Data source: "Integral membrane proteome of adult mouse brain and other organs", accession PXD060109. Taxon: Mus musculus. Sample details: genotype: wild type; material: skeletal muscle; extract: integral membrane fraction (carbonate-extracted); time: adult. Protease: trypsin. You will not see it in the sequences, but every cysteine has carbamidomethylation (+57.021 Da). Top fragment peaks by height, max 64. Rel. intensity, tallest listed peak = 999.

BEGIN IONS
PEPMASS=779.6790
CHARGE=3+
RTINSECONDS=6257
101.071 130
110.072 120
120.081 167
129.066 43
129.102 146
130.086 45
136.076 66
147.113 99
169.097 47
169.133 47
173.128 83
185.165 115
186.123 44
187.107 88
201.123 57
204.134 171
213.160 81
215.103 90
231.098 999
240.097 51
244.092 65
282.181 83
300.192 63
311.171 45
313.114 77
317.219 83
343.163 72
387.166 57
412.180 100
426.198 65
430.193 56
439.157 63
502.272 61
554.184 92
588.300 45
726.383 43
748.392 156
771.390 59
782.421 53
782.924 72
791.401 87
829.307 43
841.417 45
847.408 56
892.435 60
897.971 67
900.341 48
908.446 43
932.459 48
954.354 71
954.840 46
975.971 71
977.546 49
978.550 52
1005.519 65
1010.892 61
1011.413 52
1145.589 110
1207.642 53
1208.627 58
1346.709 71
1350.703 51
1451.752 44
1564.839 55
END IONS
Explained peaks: 147.113 [y1], 204.134 [y2], 317.219 [y3], 502.272 [y9(2+)], 588.300 [y11(2+)], 892.435 [y17(2+)], 439.157 [b4], 554.184 [b5], 829.307 [b8], 900.341 [b9], 954.354 [b18(2+)], 1010.892 [b19(2+)], 129.102 [y1-H2O], 130.086 [y1-NH3], 186.123 [y2-H2O], 187.107 [y2-NH3], 300.192 [y3-NH3], 110.072 [imm H], 120.081 [imm F]
Shortlist:
1) (+27.99)-SGEHDFGAAFDGDGDRNMILGK (20%)
2) S(+27.99)GEHDFGAAFDGDGDRNMILGK (10%)
3) something unlisted (70%)
The doubt is over which residue is modified.
Observed mass: 2336.015 Da